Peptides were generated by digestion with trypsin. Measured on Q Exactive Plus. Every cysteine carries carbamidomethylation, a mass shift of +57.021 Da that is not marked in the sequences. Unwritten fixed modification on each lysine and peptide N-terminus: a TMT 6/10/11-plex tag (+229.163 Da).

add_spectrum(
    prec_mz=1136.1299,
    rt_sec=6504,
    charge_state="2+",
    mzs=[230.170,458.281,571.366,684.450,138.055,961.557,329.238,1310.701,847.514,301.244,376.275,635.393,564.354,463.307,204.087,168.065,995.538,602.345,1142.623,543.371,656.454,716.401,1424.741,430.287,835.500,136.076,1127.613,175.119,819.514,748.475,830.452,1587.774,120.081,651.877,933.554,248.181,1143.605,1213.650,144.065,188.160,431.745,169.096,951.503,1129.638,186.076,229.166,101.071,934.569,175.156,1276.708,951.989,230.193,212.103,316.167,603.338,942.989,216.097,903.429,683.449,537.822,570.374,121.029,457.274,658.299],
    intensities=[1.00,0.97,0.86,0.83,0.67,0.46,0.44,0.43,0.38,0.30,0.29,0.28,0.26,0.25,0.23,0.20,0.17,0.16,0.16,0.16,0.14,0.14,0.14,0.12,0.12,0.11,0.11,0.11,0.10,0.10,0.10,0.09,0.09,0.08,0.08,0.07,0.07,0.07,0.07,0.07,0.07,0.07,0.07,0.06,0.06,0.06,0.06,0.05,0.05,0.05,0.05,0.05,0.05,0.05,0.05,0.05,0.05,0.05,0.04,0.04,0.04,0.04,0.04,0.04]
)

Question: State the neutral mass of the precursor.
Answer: The expression (m/z − 1.00728) × 2 evaluates to 2270.245 Da.

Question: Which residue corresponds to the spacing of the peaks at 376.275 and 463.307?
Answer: Measured gap 87.032 versus residue mass 87.032: a match to serine (S).

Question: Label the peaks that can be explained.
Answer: immonium F (120.081), immonium Y (136.076), internal PA (169.096), internal NP (212.103), tag ion (230.170), a1 (301.244), internal PAF (316.167), b1 (329.238), y1 (376.275), a2 (430.287), b2 (458.281), y2 (463.307), a3 (543.371), y3 (564.354), b3 (571.366), y4 (635.393), a4 (656.454), b4 (684.450), y5 (748.475), a5 (819.514), y6 (835.500), b5 (847.514), a6 (933.554), b6 (961.557), y7 (995.538), prec-NH3^2+ (1127.613), b8 (1129.638), y9 (1213.650), b9 (1276.708), y10 (1310.701), y11 (1424.741)

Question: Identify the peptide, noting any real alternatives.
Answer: VELLYNPAFCSLATSK, probability 0.99

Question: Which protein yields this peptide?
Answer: Complement C3 (C3, A0A8C0NYP3), residues 914 to 929.

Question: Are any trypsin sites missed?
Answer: Count: 0.

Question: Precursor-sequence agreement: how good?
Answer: Theoretical m/z = 1136.1266, thus error = +2.9 ppm.

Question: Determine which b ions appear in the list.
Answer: b1, b2, b3, b4, b5, b6, b8 and b9.